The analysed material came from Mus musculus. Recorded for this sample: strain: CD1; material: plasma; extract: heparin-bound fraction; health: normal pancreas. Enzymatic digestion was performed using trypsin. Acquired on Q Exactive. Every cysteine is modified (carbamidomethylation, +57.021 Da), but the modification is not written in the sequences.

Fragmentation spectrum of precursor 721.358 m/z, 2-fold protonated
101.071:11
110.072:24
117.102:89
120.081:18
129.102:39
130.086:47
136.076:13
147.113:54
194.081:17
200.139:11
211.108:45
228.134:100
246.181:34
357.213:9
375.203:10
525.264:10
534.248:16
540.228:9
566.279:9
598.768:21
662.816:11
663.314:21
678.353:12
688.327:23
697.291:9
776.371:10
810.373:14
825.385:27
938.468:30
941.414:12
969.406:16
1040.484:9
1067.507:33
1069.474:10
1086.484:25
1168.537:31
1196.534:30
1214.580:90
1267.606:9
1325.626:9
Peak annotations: y1 +K (147.113), y2 +V (246.181), y4 +QE(+21.98) (525.264), y5 +Y (688.327), y6 +H (825.385), y7 +L (938.468), y8 +E (1067.507), y9 +F (1214.580), b2 +VQ (228.134), b3 +F (375.203), b9 (1196.534), b9^2 (598.768), y1-H2O (129.102), y1-NH3 (130.086), y10-H2O^2 (662.816), y10-NH3^2 (663.314), b2-NH3 (211.108), a2 (200.139), a9 (1168.537), immonium Q (101.071), immonium H (110.072), immonium F (120.081), immonium Y (136.076)
Best match: VQFELHYQEVK and a sodium ion in place of a proton (+21.982 Da), position not fixed by the fragments
ID confidence: 0.90
Source protein: Inter-alpha-trypsin inhibitor heavy chain H2 (Itih2, Q61703) | Position in protein: 177-187 | Species: Mus musculus | Neutral mass: 1440.701 Da